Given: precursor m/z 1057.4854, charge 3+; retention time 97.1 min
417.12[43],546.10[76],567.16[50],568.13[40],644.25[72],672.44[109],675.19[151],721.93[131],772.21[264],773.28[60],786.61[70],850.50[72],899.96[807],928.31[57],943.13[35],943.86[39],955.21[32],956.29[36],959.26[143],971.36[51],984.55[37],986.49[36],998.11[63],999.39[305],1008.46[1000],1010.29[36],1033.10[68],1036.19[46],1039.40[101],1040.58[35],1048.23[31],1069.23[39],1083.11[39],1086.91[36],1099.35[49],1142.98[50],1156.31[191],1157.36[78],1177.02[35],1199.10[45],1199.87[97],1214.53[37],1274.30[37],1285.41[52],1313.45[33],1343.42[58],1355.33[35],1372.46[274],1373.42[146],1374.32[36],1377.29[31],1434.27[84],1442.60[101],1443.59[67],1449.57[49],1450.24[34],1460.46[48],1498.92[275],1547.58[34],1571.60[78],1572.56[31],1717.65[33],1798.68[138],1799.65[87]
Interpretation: [TMT6plex]-ATLEQPETDEVEQVSESNS[Phospho]IEELER (highly likely) / [TMT6plex]-ATLEQPETDEVEQVSES[Phospho]NSIEELER (less likely)
The site of the modification is ambiguous.
Formula: C125[13C]4H210N32[15N]O57P
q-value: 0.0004
Residues the ladder does not order: A1-E4, P6-E7, T8-D9, S19-I20
Peak assignments (best match): b16++ (1008.46), b14++ (899.96), b24++ (1498.92), y11+ (1372.46), b5+ (772.21), y9+ (1156.31), y5+ (675.19), y11+ M+1 (1373.42), b14+ (1798.68), b11++ (721.93), b10++ (672.44), b11+ (1442.60), y20++ (1199.87), b14+ M+1 (1799.65), b23++ (1434.27), y9+ M+1 (1157.36), b12+ (1571.60), y4+ (546.10), b13++ (850.50), b4+ (644.25), b11+ M+1 (1443.59), b5+ M+1 (773.28), b10+ (1343.42), y10+ (1285.41), y8-H3PO4+ (971.36), b24-H3PO4++ (1449.57), y3+ (417.12), y8+ (1069.23), y11-H3PO4+ (1274.30), b9+ (1214.53), y18++ (1086.91), y11-NH3+ (1355.33), y7+ (955.21), b12+ M+1 (1572.56)

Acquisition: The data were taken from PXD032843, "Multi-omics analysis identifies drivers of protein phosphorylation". The biological source of the sample is Mus musculus. Sample details: strain: Collaborative Cross strains (mixed in multiplex); material: liver; treatment: fasted 6 hours; extract: Fe-NTA phosphopeptide enrichment; multiplexed samples: male and female mice of 58 Collaborative Cross strains plus pooled reference. Protease for the digest: trypsin. Tandem mass spectra were obtained by CID. Fragment masses are of low resolution, good to about 0.5 m/z.